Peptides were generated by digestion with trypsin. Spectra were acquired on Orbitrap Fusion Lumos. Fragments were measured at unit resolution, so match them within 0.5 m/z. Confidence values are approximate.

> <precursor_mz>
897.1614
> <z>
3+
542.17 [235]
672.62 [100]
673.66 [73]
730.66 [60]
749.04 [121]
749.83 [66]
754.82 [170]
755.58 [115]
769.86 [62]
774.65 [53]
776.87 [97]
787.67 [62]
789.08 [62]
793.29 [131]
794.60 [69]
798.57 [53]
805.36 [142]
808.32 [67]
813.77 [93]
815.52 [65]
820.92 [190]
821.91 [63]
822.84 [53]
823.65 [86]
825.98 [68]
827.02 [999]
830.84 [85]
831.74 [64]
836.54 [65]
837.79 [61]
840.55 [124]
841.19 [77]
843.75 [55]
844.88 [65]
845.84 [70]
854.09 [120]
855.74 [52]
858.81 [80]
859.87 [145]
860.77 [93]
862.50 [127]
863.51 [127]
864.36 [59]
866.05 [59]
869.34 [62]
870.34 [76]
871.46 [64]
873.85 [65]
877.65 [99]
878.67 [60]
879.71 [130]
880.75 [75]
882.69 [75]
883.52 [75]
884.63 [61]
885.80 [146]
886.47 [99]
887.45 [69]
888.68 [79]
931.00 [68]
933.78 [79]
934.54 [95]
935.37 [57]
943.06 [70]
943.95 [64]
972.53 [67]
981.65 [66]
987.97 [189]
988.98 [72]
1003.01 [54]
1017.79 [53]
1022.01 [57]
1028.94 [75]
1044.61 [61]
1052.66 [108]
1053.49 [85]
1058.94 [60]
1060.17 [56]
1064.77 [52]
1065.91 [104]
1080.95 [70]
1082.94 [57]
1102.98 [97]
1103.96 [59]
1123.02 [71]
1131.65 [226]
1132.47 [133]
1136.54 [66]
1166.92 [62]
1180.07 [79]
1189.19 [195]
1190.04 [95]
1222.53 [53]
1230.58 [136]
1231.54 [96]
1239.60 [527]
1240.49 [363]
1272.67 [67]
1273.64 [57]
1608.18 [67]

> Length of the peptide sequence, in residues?
The peptide has 24 residues.

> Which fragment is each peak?
542.17: y10²⁺, 749.04: y13²⁺ +LWD, 805.36: y14²⁺ +I, 862.50: y15²⁺ +L, 1102.98: y19²⁺, 1239.60: y22²⁺ +TDG, 987.97: y17²⁺ or b17²⁺

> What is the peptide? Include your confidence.
IVTDGTENHLILWDLRPLALTGNK (prob. 0.98)

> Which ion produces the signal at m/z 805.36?
m/z 805.36 is labelled y14²⁺, which refers to the last 14 residues (ILWDLRPLALTGNK), charge 2+.

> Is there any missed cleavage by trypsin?
The peptide contains none.

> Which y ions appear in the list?
y10, y13, y14, y15, y19 and y22.

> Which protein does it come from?
Serine hydroxymethyltransferase (SELMODRAFT_270660, D8RA85), residues 336 to 359.